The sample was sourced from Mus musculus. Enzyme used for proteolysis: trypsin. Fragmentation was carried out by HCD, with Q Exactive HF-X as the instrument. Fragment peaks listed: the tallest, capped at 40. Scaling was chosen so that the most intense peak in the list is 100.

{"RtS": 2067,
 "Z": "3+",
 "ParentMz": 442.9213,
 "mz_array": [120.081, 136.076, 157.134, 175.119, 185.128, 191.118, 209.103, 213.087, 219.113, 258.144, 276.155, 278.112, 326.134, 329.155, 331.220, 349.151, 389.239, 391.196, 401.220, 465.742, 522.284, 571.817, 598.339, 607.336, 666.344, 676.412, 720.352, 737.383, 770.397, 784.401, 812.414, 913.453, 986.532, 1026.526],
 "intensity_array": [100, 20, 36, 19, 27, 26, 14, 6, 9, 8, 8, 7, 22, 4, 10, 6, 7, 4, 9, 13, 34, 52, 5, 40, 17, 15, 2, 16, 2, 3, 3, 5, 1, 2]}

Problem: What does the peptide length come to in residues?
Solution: 11 residues in total.

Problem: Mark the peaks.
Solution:
| m/z | ion |
|---|---|
| 175.119 | y1 +R |
| 331.220 | y2 +R |
| 401.220 | y6^2 |
| 465.742 | y7^2 +E |
| 522.284 | y8^2 +L |
| 571.817 | y9^2 +V |
| 607.336 | y10^2 +A |
| 185.128 | b2 +LA |
| 784.401 | y6-NH3 |
| 913.453 | y7-NH3 |
| 1026.526 | y8-NH3 |
| 157.134 | a2 |

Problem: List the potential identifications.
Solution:
* LAVLEQNVERR - 0.99

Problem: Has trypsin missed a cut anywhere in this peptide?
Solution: 1, C-terminal to R10.

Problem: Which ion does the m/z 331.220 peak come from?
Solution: Assignment for m/z 331.220: y2, i.e. the last 2 residues (RR), charge 1+.

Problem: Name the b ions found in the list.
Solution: b2.